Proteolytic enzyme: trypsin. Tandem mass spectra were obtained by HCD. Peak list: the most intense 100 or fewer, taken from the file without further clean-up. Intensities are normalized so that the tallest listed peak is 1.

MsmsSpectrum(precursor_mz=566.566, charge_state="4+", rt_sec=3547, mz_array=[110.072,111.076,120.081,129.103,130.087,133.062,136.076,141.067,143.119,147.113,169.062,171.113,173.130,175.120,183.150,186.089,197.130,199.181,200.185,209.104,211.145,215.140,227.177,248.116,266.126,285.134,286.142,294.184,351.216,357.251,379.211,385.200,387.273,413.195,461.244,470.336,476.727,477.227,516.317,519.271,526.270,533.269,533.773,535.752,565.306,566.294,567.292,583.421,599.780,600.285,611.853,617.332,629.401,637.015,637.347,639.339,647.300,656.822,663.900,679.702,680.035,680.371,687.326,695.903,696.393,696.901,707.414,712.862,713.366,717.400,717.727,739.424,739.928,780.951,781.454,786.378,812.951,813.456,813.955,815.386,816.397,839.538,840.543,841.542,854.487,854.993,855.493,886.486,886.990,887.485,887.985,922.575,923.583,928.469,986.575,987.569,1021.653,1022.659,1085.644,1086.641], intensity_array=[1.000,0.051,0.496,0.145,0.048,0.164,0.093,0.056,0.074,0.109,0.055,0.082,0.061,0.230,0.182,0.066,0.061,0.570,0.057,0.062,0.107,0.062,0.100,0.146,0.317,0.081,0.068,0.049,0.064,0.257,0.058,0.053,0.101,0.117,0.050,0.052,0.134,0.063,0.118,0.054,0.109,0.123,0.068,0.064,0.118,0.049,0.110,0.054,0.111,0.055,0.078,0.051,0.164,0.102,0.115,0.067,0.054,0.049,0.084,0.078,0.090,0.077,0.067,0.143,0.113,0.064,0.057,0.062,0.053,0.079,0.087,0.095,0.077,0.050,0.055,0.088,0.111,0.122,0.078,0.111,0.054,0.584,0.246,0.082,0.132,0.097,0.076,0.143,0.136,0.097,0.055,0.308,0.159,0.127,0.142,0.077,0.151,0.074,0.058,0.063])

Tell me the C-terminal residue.
R, that is, arginine.

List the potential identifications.
IIGAHFFSPAHVM[Oxidation]PLLEIVR (secure, 99%)

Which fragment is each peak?
immonium H 110.072 | y7 839.538 | a2 199.181 | immonium F 120.081 | internal GAH 266.126 | y8-CH4SO 922.575 | y7 isotope 840.543 | y1 175.120 | internal PL-CO 183.150 | y5 629.401 | y8-CH4SO isotope 923.583 | y12++ 695.903 | y15++ 886.486 | y8 986.575 | y15++ isotope 886.990 | y15-CH4SO++ 854.487 | y14++ isotope 813.456 | y4 516.317 | internal GAHF 413.195 | y16+++ isotope 637.347 | y14++ 812.951 | internal PL 211.145 | y16+++ 637.015 | y3 387.273 | b2 227.177 | y15++ 2nd isotope 887.485 | y15-CH4SO++ isotope 854.993 | y13++ 739.424 | y18+++ isotope 680.035 | y12-CH4SO++ 663.900 | internal IG 171.113 | y7 2nd isotope 841.542 | internal HF 285.134 | y19+++ 717.400 | y18+++ 679.702 | y14++ 2nd isotope 813.955 | y10++ 611.853 | y18+++ 2nd isotope 680.371 | y13++ isotope 739.928 | y8 isotope 987.569 | y15-CH4SO++ 2nd isotope 855.493 | internal IG-CO 143.119 | y9 isotope 1086.641 | b13++ 712.862 | internal AH 209.104 | y9 1085.644 | internal IGAH 379.211 | a2 isotope 200.185 | y13-CH4SO++ 707.414 | y14-CH4SO++ isotope 781.454 | y15++ 3rd isotope 887.985 | b13++ isotope 713.366 | immonium H isotope 111.076 | y14-CH4SO++ 780.951

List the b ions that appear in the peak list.
b2 and b13.

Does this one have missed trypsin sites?
No missed sites.

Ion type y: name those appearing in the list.
y1, y3, y4, y5, y7, y8, y9, y10, y12, y13, y14, y15, y16, y18 and y19.

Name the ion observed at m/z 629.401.
That's y5 at m/z 629.401, in other words the last 5 residues (LEIVR), charge 1+.